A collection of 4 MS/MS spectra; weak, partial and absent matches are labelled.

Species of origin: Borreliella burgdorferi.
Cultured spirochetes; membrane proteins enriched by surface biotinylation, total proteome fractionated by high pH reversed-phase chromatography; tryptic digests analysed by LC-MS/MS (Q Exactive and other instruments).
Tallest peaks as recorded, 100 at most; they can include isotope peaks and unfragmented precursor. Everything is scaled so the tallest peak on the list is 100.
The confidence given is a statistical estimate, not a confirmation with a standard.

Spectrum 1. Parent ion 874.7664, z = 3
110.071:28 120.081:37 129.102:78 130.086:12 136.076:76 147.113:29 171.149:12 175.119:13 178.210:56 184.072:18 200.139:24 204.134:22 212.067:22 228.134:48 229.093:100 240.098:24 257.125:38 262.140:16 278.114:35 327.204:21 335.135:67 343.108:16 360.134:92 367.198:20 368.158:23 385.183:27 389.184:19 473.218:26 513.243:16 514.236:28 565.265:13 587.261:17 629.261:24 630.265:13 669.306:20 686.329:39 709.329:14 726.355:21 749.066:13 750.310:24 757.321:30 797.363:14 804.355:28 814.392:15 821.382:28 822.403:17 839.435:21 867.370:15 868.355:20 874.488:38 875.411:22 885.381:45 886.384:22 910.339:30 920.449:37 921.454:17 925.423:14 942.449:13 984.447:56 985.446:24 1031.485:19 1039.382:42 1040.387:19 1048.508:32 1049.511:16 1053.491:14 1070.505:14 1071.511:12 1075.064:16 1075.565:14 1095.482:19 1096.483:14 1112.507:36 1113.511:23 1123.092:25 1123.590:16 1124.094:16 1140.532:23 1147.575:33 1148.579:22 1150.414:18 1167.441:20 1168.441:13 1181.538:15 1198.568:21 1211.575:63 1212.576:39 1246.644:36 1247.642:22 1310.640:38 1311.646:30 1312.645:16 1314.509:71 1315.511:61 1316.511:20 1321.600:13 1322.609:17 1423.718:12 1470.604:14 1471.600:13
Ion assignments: 147.11 is y1 +K, 204.13 is y2 +G, 367.20 is y3 +Y, 514.24 is y4 +M[Oxidation], 629.26 is y5 +D, 757.32 is y6 +Q, 885.38 is y7 +Q, 984.45 is y8 +V, 1112.51 is y9 +Q, 1211.58 is y10 +V, 1310.64 is y11 +V, 1423.72 is y12 +I, 229.09 is b2 +NN, 360.13 is b3 +M, 473.22 is b4 +I, 587.26 is b5 +N, 686.33 is b6 +V, 814.39 is b7 +Q, 942.45 is b8 +Q, 1070.51 is b9 +Q, 1198.57 is b10 +Q, 129.10 is y1-18, 130.09 is y1-17, 565.27 is y5-64, 821.38 is y7-64, 867.37 is y7-18, 868.36 is y7-17, 920.45 is y8-64, 1048.51 is y9-64, 1095.48 is y9-17, 1147.58 is y10-64, 1246.64 is y11-64, 212.07 is b2-17, 343.11 is b3-17, 669.31 is b6-17, 797.36 is b7-17, 925.42 is b8-17, 1181.54 is b10-17, 200.14 is int IN-28, 228.13 is int IN, 257.13 is int QQ, 327.20 is int INV, 385.18 is int QQQ, 513.24 is int QQQQ, 136.08 is imm Y, 630.27 is y5 M+1, 886.38 is y7 M+1, 921.45 is y8-64 M+1, 985.45 is y8 M+1, 1049.51 is y9-64 M+1, 1071.51 is b9 M+1, 1096.48 is y9-17 M+1, 1113.51 is y9 M+1, 1148.58 is y10-64 M+1, 1212.58 is y10 M+1, 1247.64 is y11-64 M+1, 1311.65 is y11 M+1, 1312.65 is y11 M+2
Call: NNMINVQQQQIVVQVQQDM[Oxidation]YGK picked at isotope +1 0.99

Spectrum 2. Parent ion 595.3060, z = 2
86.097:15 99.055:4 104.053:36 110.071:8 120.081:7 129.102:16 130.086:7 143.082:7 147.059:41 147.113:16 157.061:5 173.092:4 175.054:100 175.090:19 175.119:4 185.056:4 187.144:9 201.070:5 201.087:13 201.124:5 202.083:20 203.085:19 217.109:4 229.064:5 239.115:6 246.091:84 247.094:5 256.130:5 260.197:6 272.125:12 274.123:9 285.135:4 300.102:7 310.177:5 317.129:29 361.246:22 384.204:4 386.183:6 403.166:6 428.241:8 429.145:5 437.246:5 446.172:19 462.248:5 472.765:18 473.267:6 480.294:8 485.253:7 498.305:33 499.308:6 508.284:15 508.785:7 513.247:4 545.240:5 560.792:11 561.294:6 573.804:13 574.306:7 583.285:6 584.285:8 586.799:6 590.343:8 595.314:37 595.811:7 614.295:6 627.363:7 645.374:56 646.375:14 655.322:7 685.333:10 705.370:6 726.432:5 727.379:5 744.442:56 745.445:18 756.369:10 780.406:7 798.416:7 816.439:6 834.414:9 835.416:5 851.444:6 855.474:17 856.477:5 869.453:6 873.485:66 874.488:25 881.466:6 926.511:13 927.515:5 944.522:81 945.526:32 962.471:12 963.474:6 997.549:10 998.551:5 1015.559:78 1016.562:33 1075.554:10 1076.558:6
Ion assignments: 147.11 is y1 +K, 260.20 is y2 +L, 361.25 is y3 +T, 498.31 is y4 +H, 645.37 is y5 +F, 744.44 is y6 +V, 873.49 is y7 +E, 437.25 is y7^2, 944.52 is y8 +A, 472.77 is y8^2, 1015.56 is y9 +A, 508.28 is y9^2, 129.10 is y1-18, 130.09 is y1-17, 480.29 is y4-18, 627.36 is y5-18, 726.43 is y6-18, 855.47 is y7-18, 428.24 is y7-18^2, 926.51 is y8-18, 997.55 is y9-18, 143.08 is int AA, 173.09 is int AE-28, 201.09 is int AE, 239.12 is int HT, 272.13 is int AAE, 285.14 is int FH, 384.20 is int VFH, 386.18 is int FHT, 485.25 is int VFHT, 513.25 is int EVFH, 86.10 is imm L/I, 104.05 is imm M, 110.07 is imm H, 120.08 is imm F, 473.27 is y8^2 M+1, 499.31 is y4 M+1, 508.79 is y9^2 M+1, 646.38 is y5 M+1, 745.45 is y6 M+1, 856.48 is y7-18 M+1, 874.49 is y7 M+1, 927.52 is y8-18 M+1, 945.53 is y8 M+1, 998.55 is y9-18 M+1, 1016.56 is y9 M+1
Call: [Acetyl]-MAAEVFHTLK picked at isotope +1 0.90

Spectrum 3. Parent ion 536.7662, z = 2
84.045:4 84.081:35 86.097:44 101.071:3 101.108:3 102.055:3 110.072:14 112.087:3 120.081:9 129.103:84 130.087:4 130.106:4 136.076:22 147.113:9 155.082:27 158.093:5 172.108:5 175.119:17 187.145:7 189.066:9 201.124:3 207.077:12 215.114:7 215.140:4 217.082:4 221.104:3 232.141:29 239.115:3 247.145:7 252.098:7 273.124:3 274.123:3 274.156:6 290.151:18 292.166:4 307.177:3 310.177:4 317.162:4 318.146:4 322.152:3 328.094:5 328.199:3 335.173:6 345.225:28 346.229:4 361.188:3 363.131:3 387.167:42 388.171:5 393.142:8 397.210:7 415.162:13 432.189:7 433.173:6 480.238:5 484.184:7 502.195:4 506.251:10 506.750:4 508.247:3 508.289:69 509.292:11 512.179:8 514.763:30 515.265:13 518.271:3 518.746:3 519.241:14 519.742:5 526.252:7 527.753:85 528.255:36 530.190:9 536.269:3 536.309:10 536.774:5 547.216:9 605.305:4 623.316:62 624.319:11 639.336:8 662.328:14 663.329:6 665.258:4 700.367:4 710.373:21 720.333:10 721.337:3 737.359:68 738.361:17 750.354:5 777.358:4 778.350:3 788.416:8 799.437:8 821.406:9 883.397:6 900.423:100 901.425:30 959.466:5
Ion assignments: none made
Call: unassigned

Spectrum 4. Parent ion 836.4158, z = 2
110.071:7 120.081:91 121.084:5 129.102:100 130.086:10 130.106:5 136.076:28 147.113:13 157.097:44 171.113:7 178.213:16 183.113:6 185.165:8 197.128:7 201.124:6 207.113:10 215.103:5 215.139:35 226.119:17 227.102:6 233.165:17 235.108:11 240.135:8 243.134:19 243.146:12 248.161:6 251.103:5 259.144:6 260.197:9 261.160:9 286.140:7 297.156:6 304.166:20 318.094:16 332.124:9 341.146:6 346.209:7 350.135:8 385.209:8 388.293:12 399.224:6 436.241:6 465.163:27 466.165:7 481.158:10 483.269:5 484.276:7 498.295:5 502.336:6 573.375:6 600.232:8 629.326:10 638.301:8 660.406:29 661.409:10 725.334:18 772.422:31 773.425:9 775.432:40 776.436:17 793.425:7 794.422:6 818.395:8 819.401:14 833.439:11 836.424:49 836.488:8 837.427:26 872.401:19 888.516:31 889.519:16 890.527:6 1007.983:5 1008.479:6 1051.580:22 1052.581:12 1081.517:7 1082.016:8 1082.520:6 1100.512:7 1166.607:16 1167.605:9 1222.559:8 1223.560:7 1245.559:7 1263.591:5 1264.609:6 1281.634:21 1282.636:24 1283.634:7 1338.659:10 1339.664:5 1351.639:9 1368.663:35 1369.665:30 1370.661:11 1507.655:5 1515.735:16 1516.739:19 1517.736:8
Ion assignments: 147.11 is y1 +K, 260.20 is y2 +I, 388.29 is y3 +K, 502.34 is y4 +N, 573.38 is y5 +A, 660.41 is y6 +S, 775.43 is y7 +D, 888.52 is y8 +I, 1051.58 is y9 +Y, 1166.61 is y10 +D, 1281.63 is y11 +D, 1368.66 is y12 +S, 1515.74 is y13 +F, 129.10 is y1-18, 130.09 is y1-17, 1264.61 is y11-17, 1351.64 is y12-17, 318.09 is int SDD, 332.12 is int FSD-18, 350.14 is int FSD, 465.16 is int FSDD, 481.16 is int SDDY, 120.08 is imm F, 136.08 is imm Y, 121.08 is imm F M+1, 130.11 is y1-18 M+1, 466.17 is int FSDD M+1, 661.41 is y6 M+1, 776.44 is y7 M+1, 889.52 is y8 M+1, 890.53 is y8 M+2, 1052.58 is y9 M+1, 1167.61 is y10 M+1, 1282.64 is y11 M+1, 1283.63 is y11 M+2, 1369.67 is y12 M+1, 1370.66 is y12 M+2, 1516.74 is y13 M+1, 1517.74 is y13 M+2
Call: [Acetyl]-IFSDDYIDSANKIK picked at isotope +1 0.99